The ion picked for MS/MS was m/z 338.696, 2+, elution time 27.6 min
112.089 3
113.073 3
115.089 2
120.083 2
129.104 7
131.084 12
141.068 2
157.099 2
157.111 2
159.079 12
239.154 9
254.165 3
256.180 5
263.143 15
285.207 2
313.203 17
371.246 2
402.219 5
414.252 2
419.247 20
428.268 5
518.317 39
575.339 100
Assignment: TGVRPF
Conf.: 0.95
Chemical formula: C31H49N9O8
Calculated mass: 675.3704 Da
Bond coverage: 4 of 5
Precursor neutral mass: 675.377 Da
Residues the ladder does not order: P5-F6
What each peak is: 263.143 y2, 419.247 y3, 518.317 y4, 575.339 y5, 159.079 b2, 414.252 b4, 402.219 y3-NH3, 141.068 b2-H2O, 131.084 a2, 129.104 int. GV-CO, 157.099 int. GV, 254.165 int. RP, 256.180 int. VR, 313.203 int. GVR, 112.089 immonium R-NH3, 120.083 immonium F

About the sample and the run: The sample under study is from Homo sapiens. Peptides were fragmented with HCD.